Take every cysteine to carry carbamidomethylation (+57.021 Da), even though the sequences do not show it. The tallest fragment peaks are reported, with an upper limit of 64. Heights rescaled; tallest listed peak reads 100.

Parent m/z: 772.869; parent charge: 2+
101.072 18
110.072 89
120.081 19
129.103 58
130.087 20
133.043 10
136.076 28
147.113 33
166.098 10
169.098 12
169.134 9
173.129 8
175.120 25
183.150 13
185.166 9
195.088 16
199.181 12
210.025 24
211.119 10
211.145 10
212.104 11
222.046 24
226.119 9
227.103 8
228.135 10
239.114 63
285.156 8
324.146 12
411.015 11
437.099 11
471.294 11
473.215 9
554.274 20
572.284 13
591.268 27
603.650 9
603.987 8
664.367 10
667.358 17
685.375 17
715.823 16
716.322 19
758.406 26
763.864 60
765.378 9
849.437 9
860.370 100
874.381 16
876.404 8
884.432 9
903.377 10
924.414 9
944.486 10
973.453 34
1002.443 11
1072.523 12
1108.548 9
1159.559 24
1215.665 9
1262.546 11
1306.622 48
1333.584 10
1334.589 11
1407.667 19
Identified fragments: 860.370 = y7, 110.072 = Imm-H, 239.114 = b2, 763.864 = precursor-H2O++, 1306.622 = y11, 973.453 = y8, 591.268 = y4, 175.120 = y1, 1159.559 = y10, 554.274 = b5-H2O, 120.081 = Imm-F, 1407.667 = y12, 101.072 = Imm-Q, 667.358 = b6-H2O, 685.375 = b6, 183.150 = internal-LP-CO, 572.284 = b5, 1072.523 = y9, 211.145 = internal-LP, 133.043 = Imm-C(cam), 211.119 = a2, 473.215 = b4
Putative peptide: HTFSVLPGDCQQR
ID confidence: secure, 99%
Modified residues: only the fixed ones
Calculated monoisotopic mass: 1543.7202 Da
Backbone bonds with an ion: 8 of 12
Source protein: Putative Polycomb group protein ASXL2 (ASXL2, Q76L83)
Observed mass: 1543.723 Da

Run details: Sample from Homo sapiens. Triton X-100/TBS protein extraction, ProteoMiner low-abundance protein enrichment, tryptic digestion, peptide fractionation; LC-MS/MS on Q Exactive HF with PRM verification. The sample: material: bladder tissue; method: LC-MS/MS, Q Exactive HF. Digest: trypsin. Which fragmentation method? HCD.